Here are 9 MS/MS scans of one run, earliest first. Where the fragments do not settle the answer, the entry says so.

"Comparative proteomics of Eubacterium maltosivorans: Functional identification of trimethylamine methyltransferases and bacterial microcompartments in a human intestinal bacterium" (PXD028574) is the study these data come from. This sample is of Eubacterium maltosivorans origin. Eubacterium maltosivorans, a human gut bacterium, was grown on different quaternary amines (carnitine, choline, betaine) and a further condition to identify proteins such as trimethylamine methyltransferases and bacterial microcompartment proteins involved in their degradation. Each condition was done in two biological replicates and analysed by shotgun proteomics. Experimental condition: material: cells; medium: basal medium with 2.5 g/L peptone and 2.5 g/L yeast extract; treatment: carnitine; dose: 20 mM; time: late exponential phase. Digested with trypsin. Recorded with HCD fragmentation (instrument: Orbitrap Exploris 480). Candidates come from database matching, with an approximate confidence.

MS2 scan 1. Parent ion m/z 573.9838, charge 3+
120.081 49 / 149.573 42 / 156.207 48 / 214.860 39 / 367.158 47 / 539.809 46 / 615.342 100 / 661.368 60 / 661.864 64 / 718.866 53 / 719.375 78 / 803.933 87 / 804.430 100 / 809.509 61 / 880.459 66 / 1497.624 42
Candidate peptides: {"IGIDGSVVVHQPAGKDK": "90%"}
Modifications: none
Explained intensity: 59%
Protein's organism: Eubacterium maltosivorans
Precursor neutral mass: 1718.930 Da
Residues the ladder does not order: G2-I3, G5-V7, H10-Q11, P12-K17
Fragment annotation:
539.809,y10^2
615.342,y6
661.368,y13^2
661.864,y13^2 13C
718.866,y14^2
803.933,y16^2
804.430,y16^2 13C
880.459,y8

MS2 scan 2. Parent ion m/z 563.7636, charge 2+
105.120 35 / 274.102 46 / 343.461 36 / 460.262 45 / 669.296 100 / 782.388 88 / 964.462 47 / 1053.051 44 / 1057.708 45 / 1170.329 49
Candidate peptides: {"TGDALCYEVR": "90%"}
Modifications: none
Explained intensity: 44%
Protein's organism: Eubacterium maltosivorans
Precursor neutral mass: 1125.513 Da
Residues the ladder does not order: T1-D3, C6-R10
Fragment annotation:
274.102,b3
669.296,y5
782.388,y6

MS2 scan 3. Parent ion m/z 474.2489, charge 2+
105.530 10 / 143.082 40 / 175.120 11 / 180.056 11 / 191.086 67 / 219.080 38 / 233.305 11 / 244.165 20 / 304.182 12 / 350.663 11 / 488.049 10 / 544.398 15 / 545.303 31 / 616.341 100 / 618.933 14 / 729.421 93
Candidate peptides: {"SMLAQIER": "90%"}
Modifications: none
Explained intensity: 69%
Protein's organism: Eubacterium maltosivorans
Precursor neutral mass: 946.483 Da
Residues the ladder does not order: S1-M2, Q5-E7
Fragment annotation:
175.120,y1
191.086,a2
219.080,b2
545.303,y4
616.341,y5
729.421,y6

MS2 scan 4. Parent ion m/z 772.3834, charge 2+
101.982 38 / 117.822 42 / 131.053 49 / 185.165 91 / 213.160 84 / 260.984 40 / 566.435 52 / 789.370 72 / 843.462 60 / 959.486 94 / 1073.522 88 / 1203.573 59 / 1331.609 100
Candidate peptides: {"VLEENGLEQEVER": "90%"}
Modifications: none
Explained intensity: 61%
Protein's organism: Eubacterium maltosivorans
Precursor neutral mass: 1542.752 Da
Residues the ladder does not order: V1-L2, G6-L7, E8-R13
Fragment annotation:
185.165,a2
213.160,b2
789.370,y6
959.486,y8
1073.522,y9
1331.609,y11

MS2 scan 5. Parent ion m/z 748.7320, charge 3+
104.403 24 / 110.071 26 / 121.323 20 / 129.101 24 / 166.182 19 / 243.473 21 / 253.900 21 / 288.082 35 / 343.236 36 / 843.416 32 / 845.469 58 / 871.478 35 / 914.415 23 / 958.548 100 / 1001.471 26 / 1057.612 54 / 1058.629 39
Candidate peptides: {"TVHGAETFASSVVINDEVIKK": "90%"}
Modifications: none
Explained intensity: 54%
Protein's organism: Eubacterium maltosivorans
Precursor neutral mass: 2243.174 Da
Residues the ladder does not order: T1-F8, A9-S10, S11-V12, N15-K21
Fragment annotation:
110.071,H immonium
129.101,y1-H2O
843.416,b8
845.469,y7
958.548,y8
1001.471,b10
1057.612,y9

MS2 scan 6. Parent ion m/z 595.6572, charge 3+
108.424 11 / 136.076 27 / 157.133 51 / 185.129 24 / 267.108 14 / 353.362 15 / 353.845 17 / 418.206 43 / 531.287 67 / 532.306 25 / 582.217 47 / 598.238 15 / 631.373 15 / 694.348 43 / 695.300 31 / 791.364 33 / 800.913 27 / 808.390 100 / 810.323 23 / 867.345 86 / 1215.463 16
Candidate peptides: {"AILFNHESEIVSVAQK": "60%"}
Precursor neutral mass: 1783.950 Da
Fragment annotation:
157.133,a2
185.129,b2
532.306,y5
631.373,y6
800.913,y14^2
808.390,b7-NH3
Probable co-eluting peptide: HEEADLDGLNYLENR (3+, m/z 596.61): b2 267.108, y3 418.206, y4 531.287, b5 582.217, y5 694.348, b6 695.300, b7 810.323, b8 867.345

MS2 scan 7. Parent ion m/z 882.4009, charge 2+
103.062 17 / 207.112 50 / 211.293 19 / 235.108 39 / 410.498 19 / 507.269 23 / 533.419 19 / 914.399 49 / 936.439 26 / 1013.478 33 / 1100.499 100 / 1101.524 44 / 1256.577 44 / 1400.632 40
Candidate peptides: {"SFEGSGVSVDYEAFNR": "90%"}
Modifications: none
Explained intensity: 72%
Protein's organism: Eubacterium maltosivorans
Precursor neutral mass: 1762.787 Da
Residues the ladder does not order: S1-F2, G4-S5, G6-V7, D10-E12, A13-R16
Fragment annotation:
207.112,a2
235.108,b2
507.269,y4
914.399,y7
1013.478,y8
1100.499,y9
1256.577,y11
1400.632,y13

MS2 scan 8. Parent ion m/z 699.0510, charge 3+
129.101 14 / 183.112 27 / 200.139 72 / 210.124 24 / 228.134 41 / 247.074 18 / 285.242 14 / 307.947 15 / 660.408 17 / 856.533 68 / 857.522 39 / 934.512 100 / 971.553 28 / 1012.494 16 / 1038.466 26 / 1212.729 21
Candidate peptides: {"QVPDTNEVKLDPVTGTLIR": "90%"}
Modifications: none
Explained intensity: 69%
Protein's organism: Eubacterium maltosivorans
Precursor neutral mass: 2094.131 Da
Residues the ladder does not order: Q1-V2, P3-V8, K9-L10, P12-V13, T14-R19
Fragment annotation:
200.139,a2
210.124,b2-H2O
228.134,b2
660.408,y6
856.533,y8
934.512,y17^2
971.553,y9
1212.729,y11

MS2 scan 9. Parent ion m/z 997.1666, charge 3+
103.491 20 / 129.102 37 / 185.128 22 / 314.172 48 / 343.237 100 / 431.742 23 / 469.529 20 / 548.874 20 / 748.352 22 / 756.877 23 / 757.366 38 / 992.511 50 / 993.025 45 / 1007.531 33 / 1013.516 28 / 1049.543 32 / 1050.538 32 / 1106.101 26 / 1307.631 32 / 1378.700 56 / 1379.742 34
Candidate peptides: {"ALEMKPLETQENQVANWEYATTVPVK": "90%"}
Modifications: none
Explained intensity: 50%
Protein's organism: Eubacterium maltosivorans
Precursor neutral mass: 2988.478 Da
Residues the ladder does not order: A1-L2, M4-T9, Q10-Q13, A15-W17, E18-V23, P24-K26
Fragment annotation:
129.102,y1-H2O
185.128,b2
314.172,b3
343.237,y3
748.352,b13-NH3^2
756.877,b13^2
1007.531,y9
1013.516,b9
1378.700,y12